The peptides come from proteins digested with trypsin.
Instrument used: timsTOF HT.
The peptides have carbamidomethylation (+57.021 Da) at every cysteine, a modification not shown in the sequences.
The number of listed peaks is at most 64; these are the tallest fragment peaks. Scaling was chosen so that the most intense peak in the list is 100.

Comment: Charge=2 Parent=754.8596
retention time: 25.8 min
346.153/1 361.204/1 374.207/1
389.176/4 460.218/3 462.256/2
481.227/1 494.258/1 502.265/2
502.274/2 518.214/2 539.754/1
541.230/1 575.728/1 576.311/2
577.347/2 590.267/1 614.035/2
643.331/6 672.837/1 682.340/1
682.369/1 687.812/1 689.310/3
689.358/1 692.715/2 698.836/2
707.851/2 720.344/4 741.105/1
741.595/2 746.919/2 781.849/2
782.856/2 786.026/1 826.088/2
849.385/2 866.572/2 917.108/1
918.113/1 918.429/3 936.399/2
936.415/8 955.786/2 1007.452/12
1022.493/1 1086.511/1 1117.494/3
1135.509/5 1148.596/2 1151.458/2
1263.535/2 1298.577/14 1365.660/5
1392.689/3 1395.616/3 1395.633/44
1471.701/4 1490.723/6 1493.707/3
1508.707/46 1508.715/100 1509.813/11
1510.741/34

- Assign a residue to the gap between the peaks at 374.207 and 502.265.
  Between the peaks lies a gap of 128.058, matching glutamine (Q), for which the residue mass is 128.059.

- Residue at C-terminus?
  K (lysine).

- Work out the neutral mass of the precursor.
  It comes to 1507.705 Da, via (m/z − 1.00728) × 2.

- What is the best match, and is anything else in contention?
  IPYQASEEETDVK (very high)

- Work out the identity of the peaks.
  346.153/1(unknown) 361.204/1(y3) 374.207/1(b3)
389.176/4(unknown) 460.218/3(internal PYQA) 462.256/2(y4)
481.227/1(unknown) 494.258/1(unknown) 502.265/2(b4)
502.274/2(unknown) 518.214/2(unknown) 539.754/1(unknown)
541.230/1(unknown) 575.728/1(unknown) 576.311/2(unknown)
577.347/2(unknown) 590.267/1(unknown) 614.035/2(unknown)
643.331/6(unknown) 672.837/1(unknown) 682.340/1(unknown)
682.369/1(unknown) 687.812/1(unknown) 689.310/3(y12-H2O++)
689.358/1(unknown) 692.715/2(unknown) 698.836/2(unknown)
707.851/2(unknown) 720.344/4(y6) 741.105/1(unknown)
741.595/2(unknown) 746.919/2(unknown) 781.849/2(unknown)
782.856/2(unknown) 786.026/1(unknown) 826.088/2(unknown)
849.385/2(y7) 866.572/2(unknown) 917.108/1(unknown)
918.113/1(unknown) 918.429/3(b8) 936.399/2(unknown)
936.415/8(y8) 955.786/2(unknown) 1007.452/12(y9)
1022.493/1(unknown) 1086.511/1(unknown) 1117.494/3(y10-H2O)
1135.509/5(y10) 1148.596/2(unknown) 1151.458/2(unknown)
1263.535/2(b11) 1298.577/14(y11) 1365.660/5(unknown)
1392.689/3(unknown) 1395.616/3(unknown) 1395.633/44(y12)
1471.701/4(unknown) 1490.723/6(unknown) 1493.707/3(unknown)
1508.707/46(unknown) 1508.715/100(p) 1509.813/11(unknown)
1510.741/34(unknown)

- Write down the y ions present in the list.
  y3, y4, y6, y7, y8, y9, y10, y11 and y12.